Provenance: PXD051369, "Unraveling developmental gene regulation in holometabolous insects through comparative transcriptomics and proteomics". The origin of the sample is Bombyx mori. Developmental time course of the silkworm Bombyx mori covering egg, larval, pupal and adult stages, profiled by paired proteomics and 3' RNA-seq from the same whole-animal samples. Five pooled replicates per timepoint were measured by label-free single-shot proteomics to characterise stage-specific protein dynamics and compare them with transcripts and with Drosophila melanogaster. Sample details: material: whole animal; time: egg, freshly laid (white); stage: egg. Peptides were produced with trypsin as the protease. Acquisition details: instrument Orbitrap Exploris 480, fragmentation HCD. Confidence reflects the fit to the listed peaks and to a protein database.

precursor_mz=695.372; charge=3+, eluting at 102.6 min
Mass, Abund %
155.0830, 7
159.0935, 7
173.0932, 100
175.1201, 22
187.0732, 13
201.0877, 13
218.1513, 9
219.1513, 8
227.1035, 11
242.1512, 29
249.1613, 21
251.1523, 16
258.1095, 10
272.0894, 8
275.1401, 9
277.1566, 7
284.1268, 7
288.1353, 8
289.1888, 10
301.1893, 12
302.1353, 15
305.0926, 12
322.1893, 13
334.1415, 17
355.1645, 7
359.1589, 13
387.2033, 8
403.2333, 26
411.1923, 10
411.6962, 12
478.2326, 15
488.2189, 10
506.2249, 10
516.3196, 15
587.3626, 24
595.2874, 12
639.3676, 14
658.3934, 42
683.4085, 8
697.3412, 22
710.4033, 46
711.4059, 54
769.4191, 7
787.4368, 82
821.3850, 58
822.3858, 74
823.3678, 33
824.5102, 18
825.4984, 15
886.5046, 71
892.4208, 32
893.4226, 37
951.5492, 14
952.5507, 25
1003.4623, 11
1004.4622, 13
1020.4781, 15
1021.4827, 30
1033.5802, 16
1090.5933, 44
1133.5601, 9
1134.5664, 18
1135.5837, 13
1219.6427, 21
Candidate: LHALGFALQLQAPEQYER - near certain, 99%
Molecular formula: C95H146N26O27 | Intensity explained: 23% | Source protein: Ecdysteroid 22-phosphate (eck, Q0PCR8) | Location: 158-175 | Taxon: Bombyx mori | Observed mass: 2083.094 Da
Assigned peaks: 175.1201 y1+, 595.2874 y4+, 821.3850 y6+, 411.1923 y6++, 892.4208 y7+, 1020.4781 y8+, 1133.5601 y9+, 251.1523 b2+, 322.1893 b3+, 639.3676 b6+, 710.4033 b7+, 951.5492 b9+, 1003.4623 y8-NH3+, 242.1512 internal-ALG, 355.1645 internal-PEQ, 1004.4622 y8-NH3+ M+1